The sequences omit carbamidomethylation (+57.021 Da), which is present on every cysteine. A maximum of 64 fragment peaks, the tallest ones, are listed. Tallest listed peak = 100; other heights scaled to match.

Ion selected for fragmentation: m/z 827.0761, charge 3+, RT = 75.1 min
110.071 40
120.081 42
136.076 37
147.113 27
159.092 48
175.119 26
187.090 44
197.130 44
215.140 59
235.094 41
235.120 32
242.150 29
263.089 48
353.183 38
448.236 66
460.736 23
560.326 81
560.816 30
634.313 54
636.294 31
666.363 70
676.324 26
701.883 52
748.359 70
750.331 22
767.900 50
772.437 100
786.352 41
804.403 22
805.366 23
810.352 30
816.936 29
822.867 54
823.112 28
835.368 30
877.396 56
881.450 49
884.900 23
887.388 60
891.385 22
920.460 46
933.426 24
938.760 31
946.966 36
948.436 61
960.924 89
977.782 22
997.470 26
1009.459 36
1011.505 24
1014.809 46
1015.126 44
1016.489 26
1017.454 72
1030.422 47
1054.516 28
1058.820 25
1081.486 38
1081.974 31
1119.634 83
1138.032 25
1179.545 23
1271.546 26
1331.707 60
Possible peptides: {"ELQSEMEVMAPDPHLPVGMIQK": 0.90}
Calculated mass: 2478.1957 Da | Intensity explained: 28% | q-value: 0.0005 | Species: Mus musculus | Precursor neutral mass: 2478.206 Da | Order not fixed by the main ion series: E1-S4, V8-M9, P11-D12, P13-L15, P16-Q21
Identified fragments:
772.437	y7
1119.634	y10
560.326	y10++
666.363	y12++
1331.707	y12
215.140	a2
701.883	y13++
881.450	y16++
110.071	imm H
353.183	b3-H2O
946.966	y17++
816.936	y15++
147.113	y1
1011.505	y18++
Probable co-eluting peptide: MMLDHCLELQLFHRDCEQAENWMAAR, charge 4, m/z 826.87; its peaks: y1 175.119, b2 263.089, y4 448.236, y5 634.313, y6 748.359, y7 877.396, y8 948.436, b8 1030.422

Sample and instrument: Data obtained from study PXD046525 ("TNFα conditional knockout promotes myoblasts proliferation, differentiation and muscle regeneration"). Species of origin: Mus musculus. Experimental condition: material: primary myoblasts; genotype: floxed control (Tnf flox); time: 2 days differentiation; extract: nuclear protein fraction. Proteolysis was carried out with trypsin. Instrument: Orbitrap Exploris 480 (fragmentation by HCD).